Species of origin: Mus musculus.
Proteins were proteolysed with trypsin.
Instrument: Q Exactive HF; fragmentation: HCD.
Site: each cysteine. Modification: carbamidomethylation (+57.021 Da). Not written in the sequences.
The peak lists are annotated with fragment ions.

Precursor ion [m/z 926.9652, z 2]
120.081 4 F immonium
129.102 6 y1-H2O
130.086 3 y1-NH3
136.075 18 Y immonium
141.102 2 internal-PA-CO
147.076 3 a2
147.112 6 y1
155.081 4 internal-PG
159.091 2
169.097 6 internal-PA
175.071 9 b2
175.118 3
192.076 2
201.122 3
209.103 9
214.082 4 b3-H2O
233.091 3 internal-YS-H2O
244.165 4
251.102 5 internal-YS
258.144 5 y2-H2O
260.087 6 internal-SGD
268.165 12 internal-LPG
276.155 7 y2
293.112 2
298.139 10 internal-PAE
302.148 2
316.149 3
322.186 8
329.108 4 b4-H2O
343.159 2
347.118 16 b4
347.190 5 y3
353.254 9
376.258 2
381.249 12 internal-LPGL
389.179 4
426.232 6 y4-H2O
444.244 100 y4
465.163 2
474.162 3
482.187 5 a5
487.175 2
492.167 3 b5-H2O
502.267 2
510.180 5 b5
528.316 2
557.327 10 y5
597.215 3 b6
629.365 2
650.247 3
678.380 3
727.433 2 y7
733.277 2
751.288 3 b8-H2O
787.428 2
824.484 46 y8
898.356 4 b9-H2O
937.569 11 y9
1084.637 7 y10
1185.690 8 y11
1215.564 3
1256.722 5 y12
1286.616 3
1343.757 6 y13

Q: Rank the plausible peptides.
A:
1. SSGDYSATFLPGLIPAEK 99%

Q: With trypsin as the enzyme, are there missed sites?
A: Missed sites: 0.

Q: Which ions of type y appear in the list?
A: y1, y2, y3, y4, y5, y7, y8, y9, y10, y11, y12 and y13.